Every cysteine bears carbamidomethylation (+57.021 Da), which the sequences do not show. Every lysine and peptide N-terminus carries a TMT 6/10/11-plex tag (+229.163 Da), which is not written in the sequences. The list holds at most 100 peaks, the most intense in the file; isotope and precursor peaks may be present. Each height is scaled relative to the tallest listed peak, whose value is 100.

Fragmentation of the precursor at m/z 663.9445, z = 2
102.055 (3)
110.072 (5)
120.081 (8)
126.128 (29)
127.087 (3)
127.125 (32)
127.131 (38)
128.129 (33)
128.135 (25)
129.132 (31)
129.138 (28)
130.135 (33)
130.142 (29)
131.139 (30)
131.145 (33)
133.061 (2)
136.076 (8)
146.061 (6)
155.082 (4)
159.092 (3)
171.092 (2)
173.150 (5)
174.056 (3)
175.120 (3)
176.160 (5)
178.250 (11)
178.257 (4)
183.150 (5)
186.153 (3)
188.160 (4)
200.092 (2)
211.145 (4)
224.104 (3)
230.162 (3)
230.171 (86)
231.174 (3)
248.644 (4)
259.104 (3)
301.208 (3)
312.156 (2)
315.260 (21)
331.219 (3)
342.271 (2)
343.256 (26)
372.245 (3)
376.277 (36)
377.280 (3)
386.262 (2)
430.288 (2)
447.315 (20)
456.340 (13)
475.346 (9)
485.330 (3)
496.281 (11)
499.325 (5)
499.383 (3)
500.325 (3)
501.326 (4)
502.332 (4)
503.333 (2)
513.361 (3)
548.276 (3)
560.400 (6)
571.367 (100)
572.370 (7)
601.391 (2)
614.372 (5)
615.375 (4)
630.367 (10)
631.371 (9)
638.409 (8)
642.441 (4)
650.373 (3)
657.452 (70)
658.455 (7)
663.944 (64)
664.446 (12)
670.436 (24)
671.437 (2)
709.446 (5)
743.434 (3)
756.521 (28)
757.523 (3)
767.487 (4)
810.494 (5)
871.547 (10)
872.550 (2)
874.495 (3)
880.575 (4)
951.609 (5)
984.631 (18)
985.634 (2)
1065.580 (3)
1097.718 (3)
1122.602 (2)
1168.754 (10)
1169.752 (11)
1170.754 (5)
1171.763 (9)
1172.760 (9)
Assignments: y1 +K at 376.277, y2 +A at 447.315, y3 +L at 560.400, y4 +P at 657.452, y5 +V at 756.521, y6 +D at 871.547, y7 +L at 984.631, b1 +I at 343.256, b2 +L at 456.340, b3 +D at 571.367, b4 +V at 670.436, b5 +P at 767.487, b6 +L at 880.575, b7 +A at 951.609, y2-17 at 430.288, a1 at 315.260, a4 at 642.441, precursor^2 at 663.944, internal-PL-28 at 183.150, internal-PL at 211.145, internal-DVP at 312.156, intact tag at 230.171, tag reporter at 126.128, tag reporter at 127.125, tag reporter at 127.131, tag reporter at 128.129, tag reporter at 128.135, tag reporter at 129.132, tag reporter at 129.138, tag reporter at 130.135, tag reporter at 130.142, tag reporter at 131.139, tag reporter at 131.145, intact tag+i at 231.174, y1+i at 377.280, b3+i at 572.370, y4+i at 658.455, precursor^2+i at 664.446, b4+i at 671.437, y5+i at 757.523, y6+i at 872.550, y7+i at 985.634
Leading candidate: ILDVPLAK [0.99]
PTMs: only the fixed ones
Elemental formula: C57[13C]8H113N11[15N]2O15
Calculated monoisotopic mass: 1325.8688 Da
Error: +4.2 ppm
Bond coverage: 7 of 7
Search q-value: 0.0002
Source protein: Porphobilinogen deaminase (hemC, B8G2M2)
Position in protein: 46-53
Organism: Desulfitobacterium hafniense
Observed mass: 1325.874 Da
Residues whose order the peaks leave open: none

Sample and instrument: Taxon: Desulfitobacterium hafniense DCB-2. Sample details: strain: DCB-2; material: cells; extract: OFF-Gel peptide fraction; fraction: 02. Protein cleavage by trypsin. Run on Orbitrap Fusion Lumos, fragmented with HCD.